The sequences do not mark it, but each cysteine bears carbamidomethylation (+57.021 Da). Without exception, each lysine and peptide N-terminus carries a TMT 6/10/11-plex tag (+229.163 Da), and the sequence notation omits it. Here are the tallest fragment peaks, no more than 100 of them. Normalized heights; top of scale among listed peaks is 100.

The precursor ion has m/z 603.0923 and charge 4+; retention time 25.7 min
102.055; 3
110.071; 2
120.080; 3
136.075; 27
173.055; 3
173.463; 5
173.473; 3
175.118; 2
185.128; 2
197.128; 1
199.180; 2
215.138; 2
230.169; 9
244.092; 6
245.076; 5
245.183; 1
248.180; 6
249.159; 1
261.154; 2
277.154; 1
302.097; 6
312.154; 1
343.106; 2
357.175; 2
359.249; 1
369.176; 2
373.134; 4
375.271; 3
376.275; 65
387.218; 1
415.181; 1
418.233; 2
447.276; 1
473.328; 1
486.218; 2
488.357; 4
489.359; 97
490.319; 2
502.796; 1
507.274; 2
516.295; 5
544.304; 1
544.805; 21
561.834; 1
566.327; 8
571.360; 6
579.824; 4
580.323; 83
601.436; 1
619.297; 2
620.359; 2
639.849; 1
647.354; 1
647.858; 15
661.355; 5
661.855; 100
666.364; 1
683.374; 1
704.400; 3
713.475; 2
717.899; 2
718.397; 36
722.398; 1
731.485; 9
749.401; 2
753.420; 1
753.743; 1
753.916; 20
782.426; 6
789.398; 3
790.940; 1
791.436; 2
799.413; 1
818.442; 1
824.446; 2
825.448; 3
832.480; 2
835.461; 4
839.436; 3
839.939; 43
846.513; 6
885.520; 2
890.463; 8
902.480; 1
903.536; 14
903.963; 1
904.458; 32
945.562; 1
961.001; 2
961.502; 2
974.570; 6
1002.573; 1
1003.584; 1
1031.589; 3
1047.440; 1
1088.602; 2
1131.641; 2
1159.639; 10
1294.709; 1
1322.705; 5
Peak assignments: b10(2+) at 661.855 | y2 at 489.359 | b9(2+) at 580.323 | y1 at 376.275 | b14(2+) at 839.939 | b11(2+) at 718.397 | b15(2+) at 904.458 | Imm-Y at 136.075 | b8(2+) at 544.805 | b12(2+) at 753.916 | y6 at 903.536 | b9 at 1159.639 | y4 at 731.485 | intact tag at 230.169 | y7 at 974.570 | y5 at 846.513 | b13(2+) at 782.426 | int. GDE at 302.097 | int. AGD at 244.092 | b7(2+) at 516.295 | int. DE at 245.076 | b10 at 1322.705 | b5 at 835.461 | int. AGDE at 373.134 | Imm-E at 102.055 | int. GD at 173.055 | b7 at 1031.589 | y4-H2O at 713.475 | b5(2+) at 418.233 | b16(2+) iso1 at 961.502 | a9 at 1131.641 | int. LAGD at 357.175 | b8 at 1088.602 | b16(2+) at 961.001 | y6-H2O at 885.520 | int. LA at 185.128 | int. YL at 277.154 | a10 at 1294.709 | y1-NH3 at 359.249 | int. YL-CO at 249.159 | int. PV at 197.128 | a7 at 1003.584 | int. GDEI at 415.181 | y2(2+) at 245.183 | b5-NH3 at 818.442
Sequence: RGQYTPVGAYLAGDEIIK (prob. 99%)
Monoisotopic mass: 2408.3469 Da | Bond coverage: 12 of 17 | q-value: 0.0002 | Protein match: Pyruvate carboxylase (CTHT_0073000, G0SHQ5) | Position in protein: 90-107 | Observed mass: 2408.340 Da

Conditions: The specimen is from Thermochaetoides thermophila. Sample conditions: strain: CGMCC 3.17990; material: mycelium; medium: CCM medium; time: 3 days growth; temperature: 30, 50 and 55 °C mixed in one TMT set; fraction: 9. Digest: trypsin. Data were collected with HCD fragmentation on Q Exactive Plus.